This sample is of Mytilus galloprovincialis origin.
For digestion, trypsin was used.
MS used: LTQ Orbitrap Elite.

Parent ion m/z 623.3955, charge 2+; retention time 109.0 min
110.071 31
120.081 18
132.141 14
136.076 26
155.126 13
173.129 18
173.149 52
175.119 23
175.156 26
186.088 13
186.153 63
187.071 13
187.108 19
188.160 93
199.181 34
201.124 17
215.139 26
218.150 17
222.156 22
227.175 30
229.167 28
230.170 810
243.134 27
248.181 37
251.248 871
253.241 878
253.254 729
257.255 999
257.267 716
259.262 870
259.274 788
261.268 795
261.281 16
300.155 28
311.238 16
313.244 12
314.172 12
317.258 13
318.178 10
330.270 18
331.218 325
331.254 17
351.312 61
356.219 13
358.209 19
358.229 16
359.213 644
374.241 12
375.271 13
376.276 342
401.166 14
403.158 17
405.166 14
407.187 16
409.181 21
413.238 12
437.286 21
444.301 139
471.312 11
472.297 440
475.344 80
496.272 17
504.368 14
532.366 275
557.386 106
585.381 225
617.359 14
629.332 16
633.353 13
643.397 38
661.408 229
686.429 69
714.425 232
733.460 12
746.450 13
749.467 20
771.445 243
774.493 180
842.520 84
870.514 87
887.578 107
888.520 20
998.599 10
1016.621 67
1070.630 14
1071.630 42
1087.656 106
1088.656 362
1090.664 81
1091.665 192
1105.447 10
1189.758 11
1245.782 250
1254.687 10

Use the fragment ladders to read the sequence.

A precursor at m/z 623.3955 with charge 2+ means a neutral mass of 1244.776 Da.

y ladder from the C-terminus, baseline water + proton = 19.018:
y1 376.276: +357.258 = K(+229.16)
y2 475.344: +99.068 = V
y3 532.366: +57.022 = G
y4 661.408: +129.042 = E
y5 774.493: +113.085 = L/I
y6 887.578: +113.085 = L/I
From the end of the y ladder to the whole peptide (MH+): 358.21 = E with the terminal +229.16

Reading the b ions from the N-terminus, with a proton (1.007) as the start:
b1 359.213: +358.206 = E with the terminal +229.16
b2 472.297: +113.084 = L/I
b3 585.381: +113.084 = L/I
b4 714.425: +129.044 = E
b5 771.445: +57.020 = G
b6 870.514: +99.069 = V
Whole peptide (MH+, less water) minus the last b ion: 357.26 = K(+229.16)

Calculated mass 1244.775 Da; matched peptide [+229.1629]-ELLEGVK[+229.1629]. The steps do not tell L from I, so the letters chosen there are not shown by the ladders.

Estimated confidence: 0.99
Fragment matches: 230.170 cleaved tag | 300.155 internal LEG | 331.218 a1 | 356.219 internal LLE | 359.213 b1 | 376.276 y1 | 413.238 internal LLEG | 444.301 a2 | 472.297 b2 | 475.344 y2 | 532.366 y3 | 557.386 a3 | 585.381 b3 | 643.397 y4-H2O | 661.408 y4 | 686.429 a4 | 714.425 b4 | 771.445 b5 | 774.493 y5 | 842.520 a6 | 870.514 b6 | 887.578 y6 | 1245.782 p